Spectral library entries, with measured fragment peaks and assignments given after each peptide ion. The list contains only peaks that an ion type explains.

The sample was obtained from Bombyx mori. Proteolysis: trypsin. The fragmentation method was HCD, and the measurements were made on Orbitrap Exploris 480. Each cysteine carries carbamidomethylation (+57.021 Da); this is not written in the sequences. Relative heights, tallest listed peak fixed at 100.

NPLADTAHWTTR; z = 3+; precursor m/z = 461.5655
157.134	16	internal-LA-CO
158.093	9	y1-NH3
159.092	30	imm. W
175.119	55	y1
183.150	29	internal-PL-CO
184.109	11	a2
185.129	9	internal-LA
195.076	12	b2-NH3
211.145	10	internal-PL
270.109	8	internal-ADT-H2O
276.169	8	y2
288.119	8	internal-ADT
308.161	10	b3-NH3
350.681	53	y5 2+
377.216	42	y3
386.199	13	y6 2+
423.552	7	y11 3+
436.724	29	y7 2+
485.230	8	y8-H2O 2+
494.237	39	y8 2+
520.751	8	y9-H2O 2+
529.756	64	y9 2+
563.296	100	y4
586.299	17	y10 2+
700.354	43	y5
771.394	17	y6
872.438	13	y7
987.469	17	y8
1058.505	9	y9
Chance of being right: 99%

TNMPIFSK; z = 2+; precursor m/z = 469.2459
104.053	16	imm. M
120.081	52	imm. F
129.102	35	y1-H2O
130.087	15	y1-NH3
147.113	30	y1
183.150	21	internal-PI-CO
188.104	13	a2
198.088	9	b2-H2O
199.072	14	b2-NH3
211.145	28	internal-PI
216.098	100	b2
216.135	6	y2-H2O
234.146	28	y2
296.181	7	y5 2+
330.111	10	b3-NH3
342.185	9	internal-MPI
358.213	16	internal-PIF
363.207	5	y3-H2O
381.215	58	y3
445.245	8	internal-PIFS
489.254	5	internal-MPIF
494.301	14	y4
591.352	80	y5
722.393	24	y6
819.406	8	y7-NH3
836.430	5	y7
Chance of being right: 99%